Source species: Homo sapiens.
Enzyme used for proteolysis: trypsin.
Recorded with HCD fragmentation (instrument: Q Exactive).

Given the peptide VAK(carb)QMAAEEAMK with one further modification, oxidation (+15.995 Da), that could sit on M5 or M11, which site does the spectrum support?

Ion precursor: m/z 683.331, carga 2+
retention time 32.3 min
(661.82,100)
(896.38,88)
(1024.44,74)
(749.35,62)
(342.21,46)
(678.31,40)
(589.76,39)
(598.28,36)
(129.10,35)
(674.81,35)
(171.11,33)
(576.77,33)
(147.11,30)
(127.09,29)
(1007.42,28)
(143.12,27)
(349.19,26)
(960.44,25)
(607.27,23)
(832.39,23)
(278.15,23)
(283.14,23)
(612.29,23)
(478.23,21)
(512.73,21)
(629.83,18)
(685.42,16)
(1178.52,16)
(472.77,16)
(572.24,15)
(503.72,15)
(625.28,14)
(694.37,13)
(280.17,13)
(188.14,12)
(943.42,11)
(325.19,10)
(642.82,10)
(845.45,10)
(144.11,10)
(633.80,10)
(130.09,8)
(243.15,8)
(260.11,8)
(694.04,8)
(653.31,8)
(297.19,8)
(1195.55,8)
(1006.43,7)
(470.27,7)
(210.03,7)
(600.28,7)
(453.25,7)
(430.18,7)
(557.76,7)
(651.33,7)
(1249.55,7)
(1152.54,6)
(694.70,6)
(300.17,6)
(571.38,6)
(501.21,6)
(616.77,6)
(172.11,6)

site: M5 | peptide: VAK(carb)QM(ox)AAEEAMK. The evidence from y3 at 349.19, y6 at 678.31 and y7 at 749.35 fits M5 and not M11.

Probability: 0.90
Assignments: 129.10 [y1-H2O], 130.09 [y1-NH3], 143.12 [a2], 147.11 [y1], 171.11 [b2], 243.15 [internal AK(carb)], 278.15 [y2], 300.17 [internal K(carb)Q], 325.19 [b3-NH3], 342.21 [b3], 349.19 [y3], 453.25 [b4-NH3], 470.27 [b4], 478.23 [y4], 503.72 [y9-H2O++], 512.73 [y9++], 589.76 [y10-NH3++], 598.28 [y10++], 600.28 [b5-NH3], 607.27 [y5], 625.28 [y11-NH3++], 633.80 [y11++], 651.33 [prec-CH4SO++], 674.81 [prec-NH3++], 678.31 [y6], 749.35 [y7], 832.39 [y8-CH4SO], 896.38 [y8], 960.44 [y9-CH4SO], 1006.43 [y9-H2O], 1007.42 [y9-NH3], 1024.44 [y9], 1178.52 [y10-NH3], 1195.55 [y10], 1249.55 [y11-NH3]